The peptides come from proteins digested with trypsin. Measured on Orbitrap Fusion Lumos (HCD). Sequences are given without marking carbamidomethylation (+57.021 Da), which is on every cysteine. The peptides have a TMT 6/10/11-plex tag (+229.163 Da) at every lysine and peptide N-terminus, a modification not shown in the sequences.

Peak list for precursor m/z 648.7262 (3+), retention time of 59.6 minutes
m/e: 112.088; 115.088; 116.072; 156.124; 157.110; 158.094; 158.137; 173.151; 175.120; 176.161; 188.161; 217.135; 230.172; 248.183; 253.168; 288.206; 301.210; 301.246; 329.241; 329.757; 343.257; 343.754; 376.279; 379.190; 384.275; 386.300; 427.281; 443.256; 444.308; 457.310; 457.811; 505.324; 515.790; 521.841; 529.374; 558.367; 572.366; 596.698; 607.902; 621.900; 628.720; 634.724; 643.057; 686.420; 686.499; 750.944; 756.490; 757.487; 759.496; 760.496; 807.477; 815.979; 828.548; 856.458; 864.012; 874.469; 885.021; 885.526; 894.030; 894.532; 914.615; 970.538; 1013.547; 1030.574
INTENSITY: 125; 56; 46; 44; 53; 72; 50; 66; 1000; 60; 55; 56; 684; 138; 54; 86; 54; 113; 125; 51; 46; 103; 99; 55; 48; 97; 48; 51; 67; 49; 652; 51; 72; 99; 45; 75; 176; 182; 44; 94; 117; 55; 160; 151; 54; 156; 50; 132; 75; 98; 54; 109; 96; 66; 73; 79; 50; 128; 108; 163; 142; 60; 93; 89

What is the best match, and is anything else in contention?
VKIDQTVEELRR (very strong)

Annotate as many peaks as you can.
112.09 [imm(R-NH3)]; 157.11 [y1-H2O]; 158.09 [y1-NH3]; 175.12 [y1]; 230.17 [whole tag]; 301.25 [a1]; 329.24 [b1]; 343.75 [b2²⁺]; 427.28 [y3-NH3]; 444.31 [y3]; 457.81 [b4²⁺]; 515.79 [y8²⁺]; 521.84 [b5²⁺]; 572.37 [b6²⁺]; 621.90 [b7²⁺]; 643.06 [prec-NH3³⁺]; 686.42 [b8²⁺]; 686.50 [b2]; 750.94 [b9²⁺]; 914.62 [b4]; 1013.55 [y8-NH3]; 1030.57 [y8]

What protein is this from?
Apolipoprotein A-IV (APOA4, P06727, Homo sapiens), residues 210 to 221.

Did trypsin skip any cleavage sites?
Yes: after K2 and R11 (2 in all).